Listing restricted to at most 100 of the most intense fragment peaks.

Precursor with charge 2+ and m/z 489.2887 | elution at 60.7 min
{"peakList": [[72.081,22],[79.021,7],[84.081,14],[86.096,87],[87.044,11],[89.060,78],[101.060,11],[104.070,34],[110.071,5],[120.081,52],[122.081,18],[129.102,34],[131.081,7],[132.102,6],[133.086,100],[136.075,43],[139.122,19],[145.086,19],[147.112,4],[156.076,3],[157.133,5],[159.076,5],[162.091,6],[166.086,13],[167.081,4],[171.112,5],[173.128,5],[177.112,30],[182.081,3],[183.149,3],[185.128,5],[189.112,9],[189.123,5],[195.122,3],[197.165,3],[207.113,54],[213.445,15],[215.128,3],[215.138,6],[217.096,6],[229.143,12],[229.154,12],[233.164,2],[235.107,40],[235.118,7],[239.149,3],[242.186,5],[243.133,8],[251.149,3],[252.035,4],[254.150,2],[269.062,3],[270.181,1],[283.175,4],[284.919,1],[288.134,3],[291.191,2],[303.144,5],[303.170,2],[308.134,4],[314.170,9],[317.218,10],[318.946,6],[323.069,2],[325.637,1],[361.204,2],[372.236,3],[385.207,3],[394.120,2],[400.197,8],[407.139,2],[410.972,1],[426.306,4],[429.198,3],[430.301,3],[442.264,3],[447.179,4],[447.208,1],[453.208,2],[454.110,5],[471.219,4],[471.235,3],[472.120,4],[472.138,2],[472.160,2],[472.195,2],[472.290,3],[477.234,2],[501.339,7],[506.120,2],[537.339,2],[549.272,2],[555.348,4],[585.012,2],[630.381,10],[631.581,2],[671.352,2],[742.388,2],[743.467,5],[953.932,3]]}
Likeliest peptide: YAIEAIKLG (99%)
Molecular formula: C46H76N10O13 | Explained intensity: 31% | Bond coverage: 6 of 8 | Protein match: Proteasome subunit alpha type-5 (PSMA5, P28066) | Residues: 26-34 | Taxon: Homo sapiens | Precursor neutral mass: 976.563 Da | Stretches of unproven order: Y1-A2, L8-G9
Ion assignments: 86.096 -> Imm-L/I | 207.113 -> a2 | 136.075 -> Imm-Y | 235.107 -> b2 | 84.081 -> Imm-K-NH3 | 317.218 -> y3 | 630.381 -> y6 | 314.170 -> int AIE | 501.339 -> y5 | 217.096 -> b2-H2O | 171.112 -> y2-H2O | 189.123 -> y2 | 743.467 -> y7 | 426.306 -> int AIKL | 385.207 -> int AIEA | 372.236 -> y7++ | 430.301 -> y4 | 442.264 -> int EAIK | 477.234 -> b4

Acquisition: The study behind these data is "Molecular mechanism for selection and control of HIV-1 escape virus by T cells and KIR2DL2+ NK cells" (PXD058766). Species listed for the study: Homo sapiens and Human immunodeficiency virus 1. HLA class I-peptide complexes immunoprecipitated with W6/32 from infected cells, acid-eluted, RP-HPLC pre-fractionated into odd/even pools; nanoLC C18 60 min gradient, Q Exactive HF-X DDA, HCD. Conditions of this sample: strain: CD4.221-C*12:02; material: B lymphoblastoid cells; treatment: HIV-1 NL4-3 infection; genotype: virus wild type; time: 3 days post infection; extract: HLA class I peptides (W6/32 immunoprecipitation); fraction: odd fraction pool. The peptides were measured without protease digestion.